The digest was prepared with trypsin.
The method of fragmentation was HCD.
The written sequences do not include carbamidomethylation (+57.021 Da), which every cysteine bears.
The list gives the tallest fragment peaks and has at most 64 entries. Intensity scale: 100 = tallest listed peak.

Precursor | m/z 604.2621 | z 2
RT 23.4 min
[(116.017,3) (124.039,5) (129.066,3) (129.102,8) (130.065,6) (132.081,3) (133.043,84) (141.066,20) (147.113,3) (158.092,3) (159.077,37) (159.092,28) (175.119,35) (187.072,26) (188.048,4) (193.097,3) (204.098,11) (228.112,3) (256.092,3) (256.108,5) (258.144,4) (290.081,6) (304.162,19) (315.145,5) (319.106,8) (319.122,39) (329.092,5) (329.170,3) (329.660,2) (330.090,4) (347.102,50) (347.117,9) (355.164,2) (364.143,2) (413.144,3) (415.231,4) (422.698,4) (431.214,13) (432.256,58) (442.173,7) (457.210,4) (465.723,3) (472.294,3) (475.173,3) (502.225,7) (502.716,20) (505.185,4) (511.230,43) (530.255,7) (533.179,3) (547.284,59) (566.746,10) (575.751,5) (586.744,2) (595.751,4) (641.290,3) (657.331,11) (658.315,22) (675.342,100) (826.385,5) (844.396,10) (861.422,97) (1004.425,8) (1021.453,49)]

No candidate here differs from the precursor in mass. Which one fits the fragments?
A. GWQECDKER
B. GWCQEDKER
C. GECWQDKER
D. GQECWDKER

Best fit: C
Matching the b and y ions to the spectrum gives 5 for A, 5 for B, 13 for C and 5 for D.

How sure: 99%
Ion assignments: 675.342: y5, 861.422: y6, 133.043: immonium C(cam), 547.284: y4, 432.256: y3, 347.102: b3, 1021.453: y7, 511.230: y7++, 319.122: int CW-CO, 159.077: a2, 175.119: y1, 159.092: immonium W, 187.072: b2, 658.315: y5-NH3, 502.716: y7-NH3++, 304.162: y2, 431.214: y6++, 657.331: y5-H2O, 844.396: y6-NH3, 566.746: y8-H2O++, 347.117: int CW, 1004.425: y7-NH3, 319.106: a3, 530.255: y4-NH3, 502.225: y7-H2O++, 290.081: int EC, 329.092: b3-H2O, 575.751: y8++, 315.145: int WQ, 415.231: y3-NH3, 258.144: int KE, 595.751: precursor-NH3++, 422.698: y6-NH3++, 505.185: a4, 329.170: y5-H2O++, 475.173: int CWQ, 158.092: y1-NH3, 533.179: b4, 329.660: y5-NH3++